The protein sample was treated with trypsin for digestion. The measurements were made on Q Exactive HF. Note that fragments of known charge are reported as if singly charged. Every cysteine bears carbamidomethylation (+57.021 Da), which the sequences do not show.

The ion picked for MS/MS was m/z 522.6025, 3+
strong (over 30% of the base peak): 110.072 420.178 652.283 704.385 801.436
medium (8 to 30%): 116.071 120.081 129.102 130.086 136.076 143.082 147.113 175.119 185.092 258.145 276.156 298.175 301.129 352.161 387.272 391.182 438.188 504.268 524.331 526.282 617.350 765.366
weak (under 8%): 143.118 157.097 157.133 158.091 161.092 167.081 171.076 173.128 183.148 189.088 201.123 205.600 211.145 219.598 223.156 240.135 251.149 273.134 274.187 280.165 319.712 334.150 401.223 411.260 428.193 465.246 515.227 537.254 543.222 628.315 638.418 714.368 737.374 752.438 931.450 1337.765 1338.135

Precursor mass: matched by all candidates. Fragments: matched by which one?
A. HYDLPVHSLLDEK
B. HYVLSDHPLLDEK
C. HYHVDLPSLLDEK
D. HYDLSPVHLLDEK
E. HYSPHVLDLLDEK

Option C: HYHVDLPSLLDEK.

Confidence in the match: very strong
Peak labels: 652.283 -> b5+, 420.178 -> b3-H2O+, 801.436 -> y7+, 110.072 -> immonium H, 704.385 -> y6+, 276.156 -> y2+, 258.145 -> y2-H2O+, 129.102 -> y1-H2O+, 438.188 -> b3+, 301.129 -> b2+, 765.366 -> b6+, 147.113 -> y1+, 391.182 -> y3+, 352.161 -> internal-HVD, 136.076 -> immonium Y, 130.086 -> y1-NH3+, 504.268 -> y4+, 617.350 -> y5+, 298.175 -> internal-LPS, 185.092 -> internal-PS, 201.123 -> internal-SL, 280.165 -> internal-LPS-H2O, 273.134 -> a2+, 167.081 -> internal-PS-H2O, 737.374 -> a6+, 515.227 -> internal-YHVD, 173.128 -> internal-SL-CO, 157.097 -> internal-PS-CO, 219.598 -> b3++, 183.148 -> internal-LP-CO, 211.145 -> internal-LP, 931.450 -> b8-H2O+, 411.260 -> internal-LPSL, 465.246 -> internal-HVDL, 401.223 -> y7++, 537.254 -> b4+